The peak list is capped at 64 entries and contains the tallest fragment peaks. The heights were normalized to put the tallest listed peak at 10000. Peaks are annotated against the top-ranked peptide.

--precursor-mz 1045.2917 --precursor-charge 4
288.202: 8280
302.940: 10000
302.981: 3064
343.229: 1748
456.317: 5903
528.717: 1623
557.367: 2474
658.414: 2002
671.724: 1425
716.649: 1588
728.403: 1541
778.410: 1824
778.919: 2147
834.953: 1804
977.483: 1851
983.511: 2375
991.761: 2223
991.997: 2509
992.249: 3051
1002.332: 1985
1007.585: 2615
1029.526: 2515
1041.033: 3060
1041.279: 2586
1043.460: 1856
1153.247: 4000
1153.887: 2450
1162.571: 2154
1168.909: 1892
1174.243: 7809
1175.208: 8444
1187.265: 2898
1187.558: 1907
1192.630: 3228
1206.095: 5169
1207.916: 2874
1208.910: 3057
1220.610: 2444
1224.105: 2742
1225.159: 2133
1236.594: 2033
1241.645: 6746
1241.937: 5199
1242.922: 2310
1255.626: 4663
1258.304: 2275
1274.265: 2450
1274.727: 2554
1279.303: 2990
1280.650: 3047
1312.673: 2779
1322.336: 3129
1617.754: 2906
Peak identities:
| m/z | ion |
|---|---|
| 288.202 | y2 |
| 343.229 | b3 |
| 456.317 | b4 |
| 557.367 | b5 |
| 658.414 | b6 |
| 778.410 | b14 2+ |
| 834.953 | b15 2+ |
| 983.511 | y9 |
| 1041.033 | precursor-NH3 4+ |
| 1041.279 | precursor-NH3 4+ isotope |
| 1162.571 | y21 2+ |
| 1174.243 | y32 3+ |
| 1206.095 | y22 2+ |
| 1207.916 | y33 3+ |
| 1255.626 | y23 2+ |
| 1279.303 | y35 3+ |
Proposed peptide: TLKLTTPTYGDLNHLVSATM[Oxidation]SGVTTC[Carbamidomethyl]LRFPGQLNADLR
How sure: 0.90
Chemical formula: C181H297N51O58S2
Calculated monoisotopic mass: 4177.1300 Da
Error: +1.8 ppm
Share of listed intensity explained: 34%
Bond coverage: 10 of 37
Precursor neutral mass: 4177.138 Da
Residues the ladder does not order: T1-K3, P7-H14, A18-F29, P30-D36, L37-R38

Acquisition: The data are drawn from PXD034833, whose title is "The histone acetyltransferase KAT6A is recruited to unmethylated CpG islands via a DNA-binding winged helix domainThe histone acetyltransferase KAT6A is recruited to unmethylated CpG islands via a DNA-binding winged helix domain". Sampled organism(s): Homo sapiens. The enzyme used for digestion was trypsin. Fragmentation by HCD; spectra measured on Q Exactive HF.